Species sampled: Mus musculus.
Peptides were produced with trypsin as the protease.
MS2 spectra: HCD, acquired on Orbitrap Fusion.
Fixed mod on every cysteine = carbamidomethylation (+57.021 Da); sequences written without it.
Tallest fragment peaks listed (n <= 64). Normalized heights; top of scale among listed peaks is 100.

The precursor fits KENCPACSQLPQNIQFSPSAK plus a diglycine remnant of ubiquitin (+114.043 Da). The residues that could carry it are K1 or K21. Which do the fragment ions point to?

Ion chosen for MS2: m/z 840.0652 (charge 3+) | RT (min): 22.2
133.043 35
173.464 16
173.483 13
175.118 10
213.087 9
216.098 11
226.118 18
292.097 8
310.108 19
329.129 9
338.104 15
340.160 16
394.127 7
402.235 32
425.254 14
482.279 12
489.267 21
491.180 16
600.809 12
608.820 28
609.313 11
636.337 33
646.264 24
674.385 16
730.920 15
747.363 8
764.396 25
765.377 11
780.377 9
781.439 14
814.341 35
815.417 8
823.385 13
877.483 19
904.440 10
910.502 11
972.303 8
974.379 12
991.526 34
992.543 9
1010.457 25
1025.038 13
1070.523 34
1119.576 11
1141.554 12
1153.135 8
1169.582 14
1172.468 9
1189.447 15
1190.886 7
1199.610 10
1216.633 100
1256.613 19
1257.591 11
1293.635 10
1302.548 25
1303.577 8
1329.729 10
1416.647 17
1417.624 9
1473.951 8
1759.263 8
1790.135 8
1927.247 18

Agreement with y6 at 636.337, b6 at 814.341 and y11 at 1216.633 is found for K1 but not for K21. K1 carries the modification: K[+114.0429]ENCPACSQLPQNIQFSPSAK.

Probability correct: 99%
Interpreted peaks: immonium C(cam) 133.04 | int. SQ 216.10 | int. PQ 226.12 | int. CPA 329.13 | int. PQN 340.16 | y4 402.24 | y5 489.27 | y11++ 608.82 | y6 636.34 | b4 646.26 | y7-NH3 747.36 | y7 764.40 | b6 814.34 | y8 877.48 | b7 974.38 | y9 991.53 | y10 1119.58 | b9-NH3 1172.47 | y11-NH3 1199.61 | y11 1216.63 | b10 1302.55 | y12 1329.73